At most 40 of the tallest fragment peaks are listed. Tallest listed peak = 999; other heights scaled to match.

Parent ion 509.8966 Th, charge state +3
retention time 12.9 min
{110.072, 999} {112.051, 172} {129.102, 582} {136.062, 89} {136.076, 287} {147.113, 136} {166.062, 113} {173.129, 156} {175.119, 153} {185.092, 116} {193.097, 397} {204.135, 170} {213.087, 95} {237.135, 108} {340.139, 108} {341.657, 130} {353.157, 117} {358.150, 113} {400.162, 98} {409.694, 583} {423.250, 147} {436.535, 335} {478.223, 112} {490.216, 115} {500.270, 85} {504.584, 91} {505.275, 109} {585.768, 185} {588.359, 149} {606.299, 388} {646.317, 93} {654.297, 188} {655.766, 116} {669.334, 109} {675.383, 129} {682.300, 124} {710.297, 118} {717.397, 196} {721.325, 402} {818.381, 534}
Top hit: GYHSQHPDGSWTR, probability 99%
Calculated monoisotopic mass: 1526.6651 Da | Bonds covered: 7 of 12 | Protein match: Virulence protein (GPY51_03335, A0A6L9JFY8) | Stretches of unproven order: G1-Y2, S4-Q5, G9-T12
Matched peaks: 110.072 Imm-H, 409.694 y7++, 818.381 y7, 721.325 y6, 193.097 a2, 606.299 y5, 436.535 y11+++, 136.076 Imm-Y, 654.297 y11++, 585.768 y10++, 175.119 y1, 682.300 a6, 710.297 b6, 353.157 int. HSQ, 185.092 int. PD-CO, 490.216 int. HSQH, 358.150 b3, 478.223 y8++, 340.139 b3-H2O, 213.087 int. PD

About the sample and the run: The sample under study is from Photorhabdus laumondii. The proteins had been digested by trypsin. The mass spectrometer was Q Exactive.